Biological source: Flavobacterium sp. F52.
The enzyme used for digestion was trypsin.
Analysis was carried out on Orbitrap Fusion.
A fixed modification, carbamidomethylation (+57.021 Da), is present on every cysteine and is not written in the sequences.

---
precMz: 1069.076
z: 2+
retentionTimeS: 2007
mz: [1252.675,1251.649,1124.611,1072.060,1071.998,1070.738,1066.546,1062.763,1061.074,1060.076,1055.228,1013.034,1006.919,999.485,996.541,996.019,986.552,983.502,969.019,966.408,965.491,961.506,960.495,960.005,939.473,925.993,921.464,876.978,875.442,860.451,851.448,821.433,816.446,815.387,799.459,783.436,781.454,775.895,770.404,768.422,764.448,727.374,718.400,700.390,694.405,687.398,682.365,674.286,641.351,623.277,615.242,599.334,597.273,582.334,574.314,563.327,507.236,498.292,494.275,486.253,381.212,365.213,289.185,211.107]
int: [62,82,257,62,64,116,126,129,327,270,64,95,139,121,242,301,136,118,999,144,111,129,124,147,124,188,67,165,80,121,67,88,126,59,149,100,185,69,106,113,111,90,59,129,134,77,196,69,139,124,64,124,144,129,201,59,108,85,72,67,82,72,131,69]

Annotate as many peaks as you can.
ion	m/z
y3 +AAK	289.185
y6 +GEV	574.314
y7 +I	687.398
y8 +E	816.446
y10 +GI	986.552
y12 +QH	1251.649
y17(2+)	876.978
y19(2+) +PS	969.019
b5	498.292
b6 +T	599.334
b7 +T	700.390
b8 +V	799.459
b17(2+)	875.442
b19(2+) +VA	960.495
b20(2+) +A	996.019
y19-18(2+)	960.005
b7-18	682.365
b8-18	781.454
b10-18	996.541
precursor-18(2+)	1060.076

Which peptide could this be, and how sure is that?
LSPSLTTVSQHGIEIGEVAAK
Est. probability: 99%

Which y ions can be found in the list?
y3, y6, y7, y8, y10, y12, y17 and y19.

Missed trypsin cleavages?
None were missed.

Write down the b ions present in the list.
b5, b6, b7, b8, b17, b19 and b20.